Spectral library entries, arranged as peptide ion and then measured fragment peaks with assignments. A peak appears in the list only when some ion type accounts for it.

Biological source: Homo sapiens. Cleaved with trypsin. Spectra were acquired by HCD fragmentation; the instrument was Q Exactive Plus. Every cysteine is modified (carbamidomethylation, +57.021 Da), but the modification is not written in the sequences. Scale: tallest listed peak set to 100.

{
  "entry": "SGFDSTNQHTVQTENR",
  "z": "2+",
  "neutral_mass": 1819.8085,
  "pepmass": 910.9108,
  "peaks": [[110.072, 6, "imm(H)"], [120.081, 45, "imm(F)"], [145.060, 3, "b(2)"], [158.092, 3, "y(1)-NH3"], [175.119, 22, "y(1)"], [243.108, 5, "int(NQ)"], [263.103, 7, "int(FD)"], [272.135, 12, "y(2)-NH3"], [289.161, 57, "y(2)"], [292.128, 9, "b(3)"], [320.123, 5, "int(GFD)"], [389.144, 5, "b(4)-H2O"], [407.155, 22, "b(4)"], [418.203, 16, "y(3)"], [476.176, 6, "b(5)-H2O"], [483.742, 6, "y(8)-H2O++"], [492.746, 9, "y(8)++"], [494.186, 7, "b(5)"], [502.226, 2, "y(4)-NH3"], [519.251, 43, "y(4)"], [547.772, 6, "y(9)-H2O++"], [548.262, 4, "y(9)-NH3++"], [577.222, 5, "b(6)-H2O"], [595.237, 5, "b(6)"], [605.285, 5, "y(10)-NH3++"], [613.801, 10, "y(10)++"], [629.304, 9, "y(5)-H2O"], [630.289, 10, "y(5)-NH3"], [647.311, 69, "y(5)"], [655.319, 3, "y(11)-H2O++"], [655.804, 9, "y(11)-NH3++"], [664.321, 17, "y(11)++"], [698.832, 12, "y(12)-H2O++"], [699.325, 14, "y(12)-NH3++"], [707.836, 64, "y(12)++"], [709.276, 7, "b(7)"], [746.377, 58, "y(6)"], [765.349, 21, "y(13)++"], [819.326, 5, "b(8)-H2O"], [820.314, 8, "b(8)-NH3"], [829.410, 6, "y(7)-H2O"], [837.332, 13, "b(8)"], [838.883, 15, "y(14)++"], [847.425, 92, "y(7)"], [867.393, 7, "y(15)++"], [901.904, 66, "parent-H2O++"], [902.398, 88, "parent-NH3++"], [946.400, 15, "a(9)"], [956.384, 7, "b(9)-H2O"], [957.369, 8, "b(9)-NH3"], [966.477, 11, "y(8)-H2O"], [967.465, 6, "y(8)-NH3"], [974.398, 24, "b(9)"], [984.484, 100, "y(8)"], [1058.423, 5, "b(10)-NH3"], [1075.441, 21, "b(10)"], [1095.511, 11, "y(9)-NH3"], [1112.543, 34, "y(9)"], [1146.518, 4, "a(11)"], [1156.494, 14, "b(11)-H2O"], [1174.507, 17, "b(11)"], [1209.561, 9, "y(10)-NH3"], [1226.586, 39, "y(10)"], [1284.547, 2, "b(12)-H2O"], [1285.540, 2, "b(12)-NH3"], [1302.567, 14, "b(12)"], [1327.636, 15, "y(11)"], [1414.661, 10, "y(12)"], [1529.693, 6, "y(13)"], [1532.648, 7, "b(14)"]]
}
How sure: 99%